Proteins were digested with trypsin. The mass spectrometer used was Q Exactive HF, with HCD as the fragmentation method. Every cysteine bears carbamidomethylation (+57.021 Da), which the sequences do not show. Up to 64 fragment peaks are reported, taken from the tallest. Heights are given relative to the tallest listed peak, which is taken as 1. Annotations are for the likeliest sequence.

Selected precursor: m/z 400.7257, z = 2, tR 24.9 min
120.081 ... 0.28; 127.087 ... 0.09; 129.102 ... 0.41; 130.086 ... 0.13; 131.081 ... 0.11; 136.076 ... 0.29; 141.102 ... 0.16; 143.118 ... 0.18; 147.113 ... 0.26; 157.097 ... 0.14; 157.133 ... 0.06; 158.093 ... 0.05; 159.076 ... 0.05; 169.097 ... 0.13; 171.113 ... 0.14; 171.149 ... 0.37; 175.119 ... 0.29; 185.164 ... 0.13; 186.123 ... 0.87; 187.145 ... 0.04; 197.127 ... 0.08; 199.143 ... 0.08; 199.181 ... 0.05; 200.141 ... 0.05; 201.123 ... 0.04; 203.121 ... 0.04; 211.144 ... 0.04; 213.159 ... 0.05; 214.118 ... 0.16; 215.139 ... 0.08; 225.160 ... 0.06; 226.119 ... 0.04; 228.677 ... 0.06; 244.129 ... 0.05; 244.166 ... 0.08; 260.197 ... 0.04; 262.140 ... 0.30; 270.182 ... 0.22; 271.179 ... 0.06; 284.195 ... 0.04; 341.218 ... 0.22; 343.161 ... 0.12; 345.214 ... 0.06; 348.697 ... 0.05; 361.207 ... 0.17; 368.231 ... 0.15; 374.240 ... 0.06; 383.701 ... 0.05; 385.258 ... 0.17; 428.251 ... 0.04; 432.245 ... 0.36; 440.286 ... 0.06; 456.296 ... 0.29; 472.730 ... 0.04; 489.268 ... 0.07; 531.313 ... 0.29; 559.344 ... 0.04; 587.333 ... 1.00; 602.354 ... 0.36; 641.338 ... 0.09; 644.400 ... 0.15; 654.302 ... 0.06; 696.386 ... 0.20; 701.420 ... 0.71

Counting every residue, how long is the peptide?
Number of residues: 7.

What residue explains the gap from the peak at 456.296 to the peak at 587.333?
Between the peaks lies a gap of 131.037, matching methionine (M), for which the residue mass is 131.040.

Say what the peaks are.
y1+ +R 175.12, y3+ +PL 385.26, y4+ +A 456.30, y5+ +M 587.33, b2+ +NV 214.12, y1-NH3+ 158.09, y2-NH3+ 271.18, y3-NH3+ 368.23, a2+ 186.12

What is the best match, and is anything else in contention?
NVMAPLR (good)